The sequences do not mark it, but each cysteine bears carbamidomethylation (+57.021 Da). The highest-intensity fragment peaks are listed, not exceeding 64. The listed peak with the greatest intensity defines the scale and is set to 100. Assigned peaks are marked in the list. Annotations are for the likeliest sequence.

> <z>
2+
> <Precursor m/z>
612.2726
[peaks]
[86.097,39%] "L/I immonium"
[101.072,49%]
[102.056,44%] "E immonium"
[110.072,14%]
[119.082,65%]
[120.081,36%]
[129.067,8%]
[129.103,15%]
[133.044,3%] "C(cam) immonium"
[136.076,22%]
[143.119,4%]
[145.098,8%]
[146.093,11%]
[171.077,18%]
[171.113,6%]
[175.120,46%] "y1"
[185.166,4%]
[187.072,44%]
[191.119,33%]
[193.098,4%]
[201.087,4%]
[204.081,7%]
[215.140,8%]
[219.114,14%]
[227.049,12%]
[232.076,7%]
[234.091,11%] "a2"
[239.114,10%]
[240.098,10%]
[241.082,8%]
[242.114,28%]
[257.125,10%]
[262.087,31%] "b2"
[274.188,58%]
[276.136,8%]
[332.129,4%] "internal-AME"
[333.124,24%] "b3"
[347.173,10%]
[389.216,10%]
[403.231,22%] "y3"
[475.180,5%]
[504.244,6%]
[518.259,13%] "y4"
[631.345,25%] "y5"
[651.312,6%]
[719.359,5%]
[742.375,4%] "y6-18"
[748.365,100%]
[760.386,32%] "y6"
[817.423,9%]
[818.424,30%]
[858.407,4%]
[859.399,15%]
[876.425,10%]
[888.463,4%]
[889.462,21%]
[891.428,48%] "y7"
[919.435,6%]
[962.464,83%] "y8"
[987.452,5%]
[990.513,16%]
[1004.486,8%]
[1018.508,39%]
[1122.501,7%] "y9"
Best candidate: TCAMEIDLDR 99%
Modifications: only the fixed ones | Chemical formula: C48H82N14O19S2 | Monoisotopic mass: 1222.5322 Da | Source protein: Phenylalanine--tRNA ligase beta subunit (pheT, A0ABY3ZAC5) | Residues: 723-732 | Organism: Streptomyces rimosus | Observed mass: 1222.531 Da | Residues the ladder does not order: L8-D9

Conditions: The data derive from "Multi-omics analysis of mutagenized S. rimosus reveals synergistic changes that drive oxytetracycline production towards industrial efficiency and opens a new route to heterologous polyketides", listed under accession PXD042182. Sample: Streptomyces rimosus subsp. rimosus. Experimental condition: material: cells. The digest was prepared with trypsin. The mass spectrometer was Q Exactive HF. Fragment peaks have been charge-reduced to 1+ wherever their charge could be determined.